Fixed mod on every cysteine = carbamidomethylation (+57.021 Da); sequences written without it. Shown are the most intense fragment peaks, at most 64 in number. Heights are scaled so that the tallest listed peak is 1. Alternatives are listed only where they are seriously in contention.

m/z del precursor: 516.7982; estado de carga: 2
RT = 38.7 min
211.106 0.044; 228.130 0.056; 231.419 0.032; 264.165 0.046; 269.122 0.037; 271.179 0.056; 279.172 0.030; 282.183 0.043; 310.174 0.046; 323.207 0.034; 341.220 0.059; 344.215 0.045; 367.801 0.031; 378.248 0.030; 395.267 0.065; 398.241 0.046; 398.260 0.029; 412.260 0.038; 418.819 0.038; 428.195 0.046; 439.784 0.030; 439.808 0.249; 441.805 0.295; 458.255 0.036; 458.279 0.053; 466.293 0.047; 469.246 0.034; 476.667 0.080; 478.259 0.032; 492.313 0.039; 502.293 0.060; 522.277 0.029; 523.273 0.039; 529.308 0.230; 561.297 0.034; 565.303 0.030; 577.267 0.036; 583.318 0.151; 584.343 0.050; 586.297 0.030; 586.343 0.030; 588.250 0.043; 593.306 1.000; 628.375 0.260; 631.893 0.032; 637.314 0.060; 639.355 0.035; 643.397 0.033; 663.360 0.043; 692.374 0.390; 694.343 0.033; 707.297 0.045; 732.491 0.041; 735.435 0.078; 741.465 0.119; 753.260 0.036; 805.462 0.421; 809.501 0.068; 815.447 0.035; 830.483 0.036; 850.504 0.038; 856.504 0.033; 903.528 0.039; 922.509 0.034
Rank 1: LNLVASM(ox)IR
ID confidence: very strong
Calculated mass: 1031.5798 Da | Precursor mass error: +2.0 ppm | Explained intensity: 51% | Backbone bonds with an ion: 4 of 8 | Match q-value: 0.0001 | Organism: Brucella abortus | Neutral mass: 1031.582 Da | Order not shown by the fragments: L1-N2, S6-R9
Annotated peaks: 211.106 is b2-NH3; 228.130 is b2; 271.179 is y2-NH3; 323.207 is b3-H2O; 341.220 is b3; 398.241 is internal NLVA; 522.277 is y4; 529.308 is y5-CH4SO; 593.306 is y5; 628.375 is y6-CH4SO; 692.374 is y6; 741.465 is y7-CH4SO; 805.462 is y7

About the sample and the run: The specimen is from Brucella abortus. Digested with trypsin. The instrument in this experiment was timsTOF Pro.